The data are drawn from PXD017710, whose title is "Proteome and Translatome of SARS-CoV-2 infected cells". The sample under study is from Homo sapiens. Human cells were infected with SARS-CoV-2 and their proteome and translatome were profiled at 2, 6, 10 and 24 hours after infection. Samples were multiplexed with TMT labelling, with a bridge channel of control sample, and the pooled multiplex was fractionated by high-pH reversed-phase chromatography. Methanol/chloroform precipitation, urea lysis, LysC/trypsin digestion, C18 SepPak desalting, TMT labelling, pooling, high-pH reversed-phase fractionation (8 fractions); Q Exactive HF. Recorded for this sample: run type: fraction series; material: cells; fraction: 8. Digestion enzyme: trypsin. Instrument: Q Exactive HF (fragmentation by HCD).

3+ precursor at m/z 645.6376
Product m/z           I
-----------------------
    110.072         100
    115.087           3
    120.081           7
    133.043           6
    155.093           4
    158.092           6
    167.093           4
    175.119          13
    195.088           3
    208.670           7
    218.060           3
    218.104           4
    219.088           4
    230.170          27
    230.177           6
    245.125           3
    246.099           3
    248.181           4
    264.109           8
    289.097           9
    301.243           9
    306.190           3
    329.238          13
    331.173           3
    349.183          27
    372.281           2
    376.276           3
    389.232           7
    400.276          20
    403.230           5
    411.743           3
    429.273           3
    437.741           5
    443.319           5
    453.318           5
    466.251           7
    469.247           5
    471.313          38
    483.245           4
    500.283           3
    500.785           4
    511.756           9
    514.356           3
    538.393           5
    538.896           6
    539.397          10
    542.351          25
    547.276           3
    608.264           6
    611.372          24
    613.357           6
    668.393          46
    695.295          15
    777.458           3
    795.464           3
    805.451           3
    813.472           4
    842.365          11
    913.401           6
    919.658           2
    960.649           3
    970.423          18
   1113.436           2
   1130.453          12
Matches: {"(tmt)-VAAAS(-h2o)GHC(cam)GAFSGSDSSR": "90%"}
Theoretical neutral mass: 1933.8904 Da; Matched intensity: 81%; Bond coverage: 14 of 17; Protein match: Constitutive coactivator of PPAR-gamma-like protein 1 (FAM120A, Q9NZB2); Organism: Homo sapiens; Measured neutral mass: 1933.891 Da; Residues whose order the peaks leave open: G13-D15
Peak labels:
- y1 +R, 175.12
- y3 +SS, 349.18
- y6 +GSD, 608.26
- y7 +S, 695.30
- y8 +F, 842.37
- y9 +A, 913.40
- y10 +G, 970.42
- y11 +C(cam), 1130.45
- b1 +(tmt)-V, 329.24
- b2 +A, 400.28
- b3 +A, 471.31
- b4 +A, 542.35
- b5 +S(-h2o), 611.37
- b6 +G, 668.39
- b7 +H, 805.45
- b7^2, 403.23
- b8^2 +C(cam), 483.25
- b9^2 +G, 511.76
- b10^2 +A, 547.28
- y1-NH3, 158.09
- y2-NH3, 245.13
- y3-H2O, 331.17
- y11-NH3, 1113.44
- a1, 301.24
- a2, 372.28
- a3, 443.32
- a4, 514.36
- a7, 777.46
- internal GH-CO, 167.09
- internal GH, 195.09
- internal C(cam)G, 218.06
- internal S(-h2o)GH-H2O, 246.10
- internal S(-h2o)GH, 264.11
- internal C(cam)GA, 289.10
- imm H, 110.07
- imm F, 120.08
- imm C(cam), 133.04
- tag ion, 230.17